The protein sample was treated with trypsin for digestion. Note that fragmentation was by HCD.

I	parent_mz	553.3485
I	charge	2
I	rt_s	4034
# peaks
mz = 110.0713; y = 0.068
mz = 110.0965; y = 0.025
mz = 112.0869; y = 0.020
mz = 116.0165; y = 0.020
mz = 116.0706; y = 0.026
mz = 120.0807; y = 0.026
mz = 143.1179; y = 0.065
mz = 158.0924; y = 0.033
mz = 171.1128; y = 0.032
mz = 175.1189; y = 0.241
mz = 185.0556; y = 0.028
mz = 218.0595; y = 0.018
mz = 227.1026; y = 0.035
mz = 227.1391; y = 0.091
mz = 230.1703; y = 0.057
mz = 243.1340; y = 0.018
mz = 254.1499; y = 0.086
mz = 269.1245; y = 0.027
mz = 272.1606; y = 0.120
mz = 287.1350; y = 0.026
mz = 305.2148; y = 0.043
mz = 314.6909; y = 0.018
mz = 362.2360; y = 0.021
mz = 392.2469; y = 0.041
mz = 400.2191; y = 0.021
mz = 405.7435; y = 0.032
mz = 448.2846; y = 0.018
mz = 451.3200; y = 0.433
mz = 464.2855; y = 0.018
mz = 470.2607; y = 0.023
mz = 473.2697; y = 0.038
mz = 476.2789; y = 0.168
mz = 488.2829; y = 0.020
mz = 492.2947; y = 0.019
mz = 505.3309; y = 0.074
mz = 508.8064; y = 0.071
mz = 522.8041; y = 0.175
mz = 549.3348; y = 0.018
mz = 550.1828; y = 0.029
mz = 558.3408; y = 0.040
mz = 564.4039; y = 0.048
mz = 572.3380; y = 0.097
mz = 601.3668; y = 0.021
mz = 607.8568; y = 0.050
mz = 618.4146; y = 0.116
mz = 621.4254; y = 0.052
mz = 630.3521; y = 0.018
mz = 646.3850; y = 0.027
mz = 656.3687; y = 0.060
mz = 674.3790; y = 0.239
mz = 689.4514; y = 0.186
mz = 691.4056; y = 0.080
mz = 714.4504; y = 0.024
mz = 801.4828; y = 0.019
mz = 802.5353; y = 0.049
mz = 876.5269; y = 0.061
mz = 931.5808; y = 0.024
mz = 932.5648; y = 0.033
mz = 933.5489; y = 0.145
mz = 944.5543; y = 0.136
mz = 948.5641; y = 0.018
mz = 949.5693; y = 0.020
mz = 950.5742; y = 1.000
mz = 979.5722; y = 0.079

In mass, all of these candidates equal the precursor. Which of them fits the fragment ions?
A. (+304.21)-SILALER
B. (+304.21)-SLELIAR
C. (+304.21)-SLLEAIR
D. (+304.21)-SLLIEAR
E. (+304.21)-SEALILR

The answer is (+304.21)-SILALER, option A.

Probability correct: 0.85
Could also be: (+304.21)-SLLALER - 0.15
Labelled peaks under the best match: {"immonium R-17": 112.09, "y1-17": 158.09, "y1": 175.12, "y2-17": 287.14, "tag ion": 305.21, "b1": 392.25, "y3-17": 400.22, "y4": 488.28, "b2": 505.33, "y5": 601.37, "b3": 618.41, "b4": 689.45, "y6": 714.45, "b5": 802.54, "b6": 931.58}